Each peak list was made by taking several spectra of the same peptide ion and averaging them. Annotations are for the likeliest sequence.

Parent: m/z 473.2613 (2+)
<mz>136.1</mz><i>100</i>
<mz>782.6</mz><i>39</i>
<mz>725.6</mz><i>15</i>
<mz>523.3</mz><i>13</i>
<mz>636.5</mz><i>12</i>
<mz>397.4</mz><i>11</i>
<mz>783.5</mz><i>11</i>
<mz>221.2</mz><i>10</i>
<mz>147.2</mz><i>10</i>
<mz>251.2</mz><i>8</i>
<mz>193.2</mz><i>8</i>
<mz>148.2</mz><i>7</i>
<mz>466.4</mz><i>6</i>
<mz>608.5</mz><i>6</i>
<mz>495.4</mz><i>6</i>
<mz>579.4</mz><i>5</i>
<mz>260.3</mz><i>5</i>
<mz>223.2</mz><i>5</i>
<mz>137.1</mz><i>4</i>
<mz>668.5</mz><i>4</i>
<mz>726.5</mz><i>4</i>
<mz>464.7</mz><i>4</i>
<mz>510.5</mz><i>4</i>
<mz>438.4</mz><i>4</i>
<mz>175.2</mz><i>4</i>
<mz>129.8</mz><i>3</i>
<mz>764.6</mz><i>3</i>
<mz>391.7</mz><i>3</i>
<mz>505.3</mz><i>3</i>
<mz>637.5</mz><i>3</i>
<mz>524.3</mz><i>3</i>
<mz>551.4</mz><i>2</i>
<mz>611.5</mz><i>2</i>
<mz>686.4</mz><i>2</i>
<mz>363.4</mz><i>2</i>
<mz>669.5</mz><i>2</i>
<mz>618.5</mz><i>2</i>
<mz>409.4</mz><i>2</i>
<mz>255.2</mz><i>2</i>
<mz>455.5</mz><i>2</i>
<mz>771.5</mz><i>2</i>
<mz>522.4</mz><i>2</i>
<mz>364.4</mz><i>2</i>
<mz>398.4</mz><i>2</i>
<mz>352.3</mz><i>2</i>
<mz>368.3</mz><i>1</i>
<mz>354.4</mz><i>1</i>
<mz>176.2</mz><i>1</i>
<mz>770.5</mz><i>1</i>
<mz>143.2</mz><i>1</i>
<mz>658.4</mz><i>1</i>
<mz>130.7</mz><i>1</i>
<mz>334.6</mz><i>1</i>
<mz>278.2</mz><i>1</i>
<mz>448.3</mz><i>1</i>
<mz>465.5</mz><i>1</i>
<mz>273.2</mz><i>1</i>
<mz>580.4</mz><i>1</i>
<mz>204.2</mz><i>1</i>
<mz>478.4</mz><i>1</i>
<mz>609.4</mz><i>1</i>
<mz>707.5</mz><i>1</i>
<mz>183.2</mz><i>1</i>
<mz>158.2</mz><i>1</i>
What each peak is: y1 +K (147.2) | y3 +HI (397.4) | y4 +L (510.5) | y5 +T (611.5) | y6 +G (668.5) | y7 +G (725.6) | y7++ (363.4) | y8 +G (782.6) | b2 +YG (221.2) | b7 (686.4) | y8-H2O (764.6) | a2 (193.2) | y3 iso1 (398.4) | y6 iso1 (669.5) | y7 iso1 (726.5) | y8 iso1 (783.5)
Putative IDs:
#1 YGGGTLHIK: firm, 99%
Modifications: none; Calculated monoisotopic mass: 944.5080 Da; Bond coverage: 8 of 8

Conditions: Source organism: Zea mays. The method of fragmentation was HCD. Fragments were measured at unit resolution, so match them within 0.5 m/z.